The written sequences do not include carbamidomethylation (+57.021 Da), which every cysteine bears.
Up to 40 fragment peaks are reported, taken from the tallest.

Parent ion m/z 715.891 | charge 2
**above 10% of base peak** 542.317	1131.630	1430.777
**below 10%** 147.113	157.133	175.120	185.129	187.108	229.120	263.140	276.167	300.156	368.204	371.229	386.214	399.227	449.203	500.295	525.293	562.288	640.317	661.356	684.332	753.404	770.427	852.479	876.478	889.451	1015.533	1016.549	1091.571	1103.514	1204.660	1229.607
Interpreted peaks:
- 175.120: y1 +R
- 542.317: y4 +PNR
- 770.427: y6 +LD
- 1131.630: y9 +VYV
- 185.129: b2 +AI
- 300.156: b3 +D
- 399.227: b4 +V
- 562.288: b5 +Y
- 661.356: b6 +V
- 525.293: y4-NH3
- 640.317: y5-NH3
- 753.404: y6-NH3
- 1015.533: y8-NH3
- 157.133: a2
- 371.229: a4
- 1430.777: p
- 229.120: int ID
- 263.140: int VY
- 368.204: int PNR
Putative peptide: AIDVYVLDPNRR
Probability correct: 0.99
Modified residues: none
Chemical formula: C63H103N19O19
Calculated monoisotopic mass: 1429.7678 Da
Backbone bonds with an ion: 7 of 11
Protein: CD109 antigen (LOC113505287, A0A7E5WTV5)
Organism: Trichoplusia ni
Precursor neutral mass: 1429.767 Da
Residues whose order the peaks leave open: A1-I2, L7-D8, P9-R11

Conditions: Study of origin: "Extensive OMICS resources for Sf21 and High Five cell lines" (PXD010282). The study covers Spodoptera frugiperda and Trichoplusia ni. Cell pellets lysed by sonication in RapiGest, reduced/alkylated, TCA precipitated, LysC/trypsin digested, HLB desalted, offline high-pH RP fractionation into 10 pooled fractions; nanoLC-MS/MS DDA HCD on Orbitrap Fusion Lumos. Conditions of this sample: strain: High Five; material: cells; extract: tryptic peptides, high pH reversed-phase prefractionated; method: MaxQuant Andromeda peak list, HCD FTMS. Proteolytic enzyme: trypsin. Fragments with a clear isotope pattern were recalculated as singly charged ions.